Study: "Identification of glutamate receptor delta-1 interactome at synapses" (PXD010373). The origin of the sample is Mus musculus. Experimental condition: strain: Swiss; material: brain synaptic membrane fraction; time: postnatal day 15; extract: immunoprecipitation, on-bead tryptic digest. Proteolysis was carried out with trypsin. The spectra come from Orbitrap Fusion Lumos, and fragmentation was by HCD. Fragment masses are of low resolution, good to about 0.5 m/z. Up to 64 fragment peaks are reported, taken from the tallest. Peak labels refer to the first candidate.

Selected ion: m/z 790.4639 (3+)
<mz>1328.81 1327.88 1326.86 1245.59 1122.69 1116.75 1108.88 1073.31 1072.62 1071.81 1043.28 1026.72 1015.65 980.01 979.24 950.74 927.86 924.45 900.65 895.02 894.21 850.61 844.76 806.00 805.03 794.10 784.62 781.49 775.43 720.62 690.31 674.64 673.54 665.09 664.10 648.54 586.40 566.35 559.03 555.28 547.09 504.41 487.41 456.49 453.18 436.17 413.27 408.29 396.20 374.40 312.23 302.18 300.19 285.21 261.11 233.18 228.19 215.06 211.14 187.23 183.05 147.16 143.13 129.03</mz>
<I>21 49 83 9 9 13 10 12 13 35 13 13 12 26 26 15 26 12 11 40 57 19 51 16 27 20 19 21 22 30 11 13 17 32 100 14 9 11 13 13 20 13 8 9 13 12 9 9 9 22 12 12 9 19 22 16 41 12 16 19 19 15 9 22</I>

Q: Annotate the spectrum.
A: y1+ (147.16); b2-NH3+ (211.14); b2+ (228.19); b3+ (285.21); y3+ (374.40); b4-NH3+ (396.20); b4+ (413.27); b5-NH3+ (453.18); y4+ (487.41); y10++ (559.03); b6-NH3+ (566.35); y5+ (586.40); y12++ (664.10); y6+ (673.54); y13++ (720.62); precursor-H2O+++ (784.62); y15++ (844.76); y16++ (894.21); y8+ (900.65); y17++ (950.74); y18++ (979.24); y9+ (1015.65); y19++ (1043.28); y20++ (1071.81); y10+ (1116.75); b11-H2O+ (1122.69); y12+ (1326.86); y12+ isotope (1327.88)

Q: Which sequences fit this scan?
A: LNGQGLVFTLPLTDQVSVIKVK
Estimated confidence: 0.99

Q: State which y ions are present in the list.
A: y1, y3, y4, y5, y6, y8, y9, y10, y12, y13, y15, y16, y17, y18, y19 and y20.

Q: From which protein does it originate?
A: Splicing factor 3A subunit 1 (Sf3a1, Q8K4Z5), residues 720 to 741.